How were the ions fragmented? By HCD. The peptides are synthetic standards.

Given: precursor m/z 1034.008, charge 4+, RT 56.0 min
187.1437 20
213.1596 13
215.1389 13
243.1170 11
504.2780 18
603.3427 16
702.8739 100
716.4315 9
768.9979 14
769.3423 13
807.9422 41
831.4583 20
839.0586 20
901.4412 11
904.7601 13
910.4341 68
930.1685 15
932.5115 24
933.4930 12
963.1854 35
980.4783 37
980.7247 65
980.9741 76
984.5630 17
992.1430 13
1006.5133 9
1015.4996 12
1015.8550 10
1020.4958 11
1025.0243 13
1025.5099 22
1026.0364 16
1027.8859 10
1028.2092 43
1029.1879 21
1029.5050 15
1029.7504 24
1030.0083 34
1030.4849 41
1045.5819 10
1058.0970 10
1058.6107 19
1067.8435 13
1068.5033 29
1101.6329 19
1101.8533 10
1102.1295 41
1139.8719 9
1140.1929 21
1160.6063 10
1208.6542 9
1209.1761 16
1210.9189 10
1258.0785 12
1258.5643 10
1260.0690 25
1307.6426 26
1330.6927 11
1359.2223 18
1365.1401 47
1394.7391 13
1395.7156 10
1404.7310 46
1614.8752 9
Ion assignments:
702.8739	y12²⁺
980.9741	y33⁴⁺ M+2
910.4341	b23³⁺
980.7247	y33⁴⁺ M+1
1365.1401	b23²⁺
1404.7310	y12
807.9422	y14²⁺
980.4783	y33⁴⁺
1030.0083	p-NH3⁴⁺ M+1
1260.0690	b21²⁺
932.5115	y8
1029.7504	p-NH3⁴⁺
831.4583	y7
187.1437	a2
504.2780	y4
603.3427	y5
1029.5050	p-H2O⁴⁺
215.1389	b2
1067.8435	b27³⁺
1160.6063	y10
1045.5819	y9
716.4315	y6
1614.8752	y14
1139.8719	b29³⁺
Sequence: TLPADQKPEC[Carbamidomethyl]RPYWEKDDASMPLPFDLTDIVSELR (good)
Modified residues: carbamidomethylation on C10; Monoisotopic mass: 4131.9922 Da; Intensity explained: 52%; Bond coverage: 10 of 34